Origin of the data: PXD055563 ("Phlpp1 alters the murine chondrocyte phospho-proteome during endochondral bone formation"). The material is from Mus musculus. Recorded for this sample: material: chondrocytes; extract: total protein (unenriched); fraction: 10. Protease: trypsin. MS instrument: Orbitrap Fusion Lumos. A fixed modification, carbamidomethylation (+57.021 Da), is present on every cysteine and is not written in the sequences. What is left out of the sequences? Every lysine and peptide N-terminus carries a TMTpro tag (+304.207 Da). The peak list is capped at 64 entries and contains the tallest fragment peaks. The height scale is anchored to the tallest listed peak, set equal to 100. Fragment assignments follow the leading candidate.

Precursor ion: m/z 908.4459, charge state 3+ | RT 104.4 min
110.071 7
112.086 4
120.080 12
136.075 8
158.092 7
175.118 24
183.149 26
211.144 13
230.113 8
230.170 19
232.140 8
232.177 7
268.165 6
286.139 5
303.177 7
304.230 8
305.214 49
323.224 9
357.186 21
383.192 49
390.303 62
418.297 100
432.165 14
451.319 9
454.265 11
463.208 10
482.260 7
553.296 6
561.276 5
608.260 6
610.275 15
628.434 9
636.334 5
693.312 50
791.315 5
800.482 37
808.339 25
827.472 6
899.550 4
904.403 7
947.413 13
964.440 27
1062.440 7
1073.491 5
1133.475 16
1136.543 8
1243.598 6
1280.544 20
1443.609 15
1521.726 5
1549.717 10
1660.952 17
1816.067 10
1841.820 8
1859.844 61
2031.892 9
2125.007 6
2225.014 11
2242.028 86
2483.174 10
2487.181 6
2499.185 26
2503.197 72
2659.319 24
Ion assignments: {"immonium R-NH3": 112.09, "immonium F": 120.08, "immonium Y": 136.08, "y1-NH3+": 158.09, "y1+": 175.12, "y2+": 232.14, "internal PIG": 268.17, "internal IGD": 286.14, "y3+": 303.18, "whole tag": 305.21, "internal PIGD": 383.19, "a1+": 390.30, "b1+": 418.30, "y4+": 463.21, "internal PIGDV": 482.26, "internal PIGDVA": 553.30, "y5+": 610.28, "b3+": 628.43, "y6-CH4SO+": 693.31, "b5+": 800.48, "y7-CH4SO+": 808.34, "b6+": 899.55, "y8-CH4SO+": 964.44, "y16-CH4SO+": 1859.84, "y18-CH4SO+": 2031.89, "y20-CH4SO+": 2242.03}
Rank 1: LPIGDVATQYFADRDM[+15.9949]FCAGR (0.90)
Mods: oxidation on M16
Elemental formula: C113[13C]7H184N30[15N]2O36S2
Precursor error: -0.3 ppm
Intensity explained: 59%
Bonds covered: 9 of 20
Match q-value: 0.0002
Observed mass: 2722.316 Da